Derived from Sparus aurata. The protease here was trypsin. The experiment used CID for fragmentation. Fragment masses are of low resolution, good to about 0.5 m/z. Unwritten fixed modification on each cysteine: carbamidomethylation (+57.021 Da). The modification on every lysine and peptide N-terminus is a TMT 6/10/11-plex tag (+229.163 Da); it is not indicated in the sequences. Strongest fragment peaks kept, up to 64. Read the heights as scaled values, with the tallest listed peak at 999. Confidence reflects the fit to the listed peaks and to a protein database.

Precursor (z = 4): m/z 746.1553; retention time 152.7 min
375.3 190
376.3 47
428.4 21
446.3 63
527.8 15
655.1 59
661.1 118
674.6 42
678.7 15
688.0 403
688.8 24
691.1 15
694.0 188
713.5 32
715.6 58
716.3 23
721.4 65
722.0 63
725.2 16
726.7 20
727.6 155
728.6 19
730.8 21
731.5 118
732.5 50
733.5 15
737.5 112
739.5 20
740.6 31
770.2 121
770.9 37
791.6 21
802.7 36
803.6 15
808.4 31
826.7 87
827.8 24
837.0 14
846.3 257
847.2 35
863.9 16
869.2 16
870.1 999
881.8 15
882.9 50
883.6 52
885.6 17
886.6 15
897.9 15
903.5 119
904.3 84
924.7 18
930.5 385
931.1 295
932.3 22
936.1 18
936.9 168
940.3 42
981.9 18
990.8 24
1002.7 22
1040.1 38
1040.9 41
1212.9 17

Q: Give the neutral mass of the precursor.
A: The value is 2980.592 Da, the product of (m/z − 1.00728) and 4.

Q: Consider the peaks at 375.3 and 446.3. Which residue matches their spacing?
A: The distance between the peaks is 71.0, which fits the residue mass of alanine (A), 71.0.

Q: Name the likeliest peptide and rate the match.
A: LEAARPALEEAEAALNTVTAGDIATVR
Estimated probability: 99%

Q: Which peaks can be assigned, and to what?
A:
375.3	y3
446.3	y4
731.5	y7
903.5	y9
1002.7	y10
826.7	b14 2+
1040.1	b18 2+
931.1	b16-H2O 2+
376.3	y3 13C
732.5	y7 13C
904.3	y9 13C

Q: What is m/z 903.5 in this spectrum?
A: Ion y9 is the peak at m/z 903.5: the last 9 residues (TAGDIATVR), charge 1+.

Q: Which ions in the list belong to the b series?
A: b14 and b18.